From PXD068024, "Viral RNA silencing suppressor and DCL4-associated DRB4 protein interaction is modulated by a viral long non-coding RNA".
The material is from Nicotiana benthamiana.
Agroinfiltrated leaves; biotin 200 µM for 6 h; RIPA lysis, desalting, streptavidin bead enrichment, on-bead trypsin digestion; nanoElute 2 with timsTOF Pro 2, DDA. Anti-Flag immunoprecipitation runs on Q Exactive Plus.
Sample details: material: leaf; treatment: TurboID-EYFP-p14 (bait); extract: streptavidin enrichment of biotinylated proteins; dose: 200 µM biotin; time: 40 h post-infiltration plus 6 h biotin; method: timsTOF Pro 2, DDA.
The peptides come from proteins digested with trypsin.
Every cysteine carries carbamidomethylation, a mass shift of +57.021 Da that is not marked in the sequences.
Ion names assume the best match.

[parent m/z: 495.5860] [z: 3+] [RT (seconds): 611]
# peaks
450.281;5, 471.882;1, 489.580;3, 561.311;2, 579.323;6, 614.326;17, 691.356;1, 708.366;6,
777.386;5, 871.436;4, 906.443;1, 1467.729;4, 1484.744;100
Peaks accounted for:
* 450.281 = y3
* 489.580 = prec-H2O+++
* 561.311 = y4-H2O
* 579.323 = y4
* 614.326 = b6
* 708.366 = y5
* 777.386 = b7
* 871.436 = y6
* 1484.744 = prec
Proposed peptides:
#1 RVVSGDYEEFKR (90%)
Molecular formula: C65H101N19O21
Precursor mass error: -3.9 ppm
Backbone bonds with an ion: 4 of 11
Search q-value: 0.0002
Precursor neutral mass: 1483.736 Da